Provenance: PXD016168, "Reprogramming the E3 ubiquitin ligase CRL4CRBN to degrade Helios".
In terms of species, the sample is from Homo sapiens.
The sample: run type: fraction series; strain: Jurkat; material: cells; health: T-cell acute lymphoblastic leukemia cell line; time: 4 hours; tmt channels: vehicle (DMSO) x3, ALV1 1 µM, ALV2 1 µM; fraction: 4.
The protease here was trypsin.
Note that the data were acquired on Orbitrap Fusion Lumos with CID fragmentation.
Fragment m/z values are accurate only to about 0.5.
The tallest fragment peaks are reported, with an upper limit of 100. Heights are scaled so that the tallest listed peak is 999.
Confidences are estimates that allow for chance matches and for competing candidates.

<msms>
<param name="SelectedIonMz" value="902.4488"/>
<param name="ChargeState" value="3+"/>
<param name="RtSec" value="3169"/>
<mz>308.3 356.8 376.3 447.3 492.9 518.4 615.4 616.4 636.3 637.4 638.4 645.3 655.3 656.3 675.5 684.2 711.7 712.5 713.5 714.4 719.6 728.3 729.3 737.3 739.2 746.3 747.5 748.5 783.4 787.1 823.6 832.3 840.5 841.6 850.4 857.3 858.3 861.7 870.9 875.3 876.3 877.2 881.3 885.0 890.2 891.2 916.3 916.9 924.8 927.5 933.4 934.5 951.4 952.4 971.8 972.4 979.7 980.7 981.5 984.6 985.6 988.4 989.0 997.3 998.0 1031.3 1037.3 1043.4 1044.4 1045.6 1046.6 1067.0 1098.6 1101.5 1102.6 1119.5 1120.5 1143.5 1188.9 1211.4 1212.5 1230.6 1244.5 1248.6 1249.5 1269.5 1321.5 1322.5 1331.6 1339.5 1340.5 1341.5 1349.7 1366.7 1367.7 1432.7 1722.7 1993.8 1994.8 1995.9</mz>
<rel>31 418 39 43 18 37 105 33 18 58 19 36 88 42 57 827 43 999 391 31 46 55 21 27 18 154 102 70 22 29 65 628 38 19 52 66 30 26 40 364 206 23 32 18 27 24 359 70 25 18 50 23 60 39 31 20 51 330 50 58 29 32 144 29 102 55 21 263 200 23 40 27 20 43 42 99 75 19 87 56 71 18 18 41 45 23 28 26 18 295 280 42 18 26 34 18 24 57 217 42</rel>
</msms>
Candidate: AEEPM(ox)ATEPAPAGAPGDLGSQPPAAK(tmt)
P(correct): 99%
Mods: oxidation on M5 and a TMT 6/10/11-plex tag on K26
Chemical formula: C113[13C]4H186N29[15N]O41S
Protein match: Clustered mitochondria protein homolog (CLUH, O75153)
Precursor neutral mass: 2704.325 Da
Ions assigned: 376.3 [y1]; 447.3 [y2]; 518.4 [y3]; 615.4 [y4]; 308.3 [y4++]; 712.5 [y5]; 356.8 [y5++]; 840.5 [y6]; 927.5 [y7]; 984.6 [y8]; 1366.7 [y12]; 684.2 [y12++]; 783.4 [y15++]; 832.3 [y16++]; 916.3 [y18++]; 980.7 [y19++]; 1188.9 [y23++]; 645.3 [b6]; 746.3 [b7]; 875.3 [b8]; 972.4 [b9]; 1043.4 [b10]; 1211.4 [b12]; 1339.5 [b14]; 933.4 [b20++]; 1993.8 [b21]; 997.3 [b21++]; 728.3 [b7-H2O]; 857.3 [b8-H2O]; 1321.5 [b14-H2O]; 616.4 [y4 isotope]; 713.5 [y5 isotope]; 729.3 [b7-H2O isotope]; 841.6 [y6 isotope]; 858.3 [b8-H2O isotope]; 876.3 [b8 isotope]; 985.6 [y8 isotope]; 1044.4 [b10 isotope]; 1322.5 [b14-H2O isotope]; 1340.5 [b14 isotope]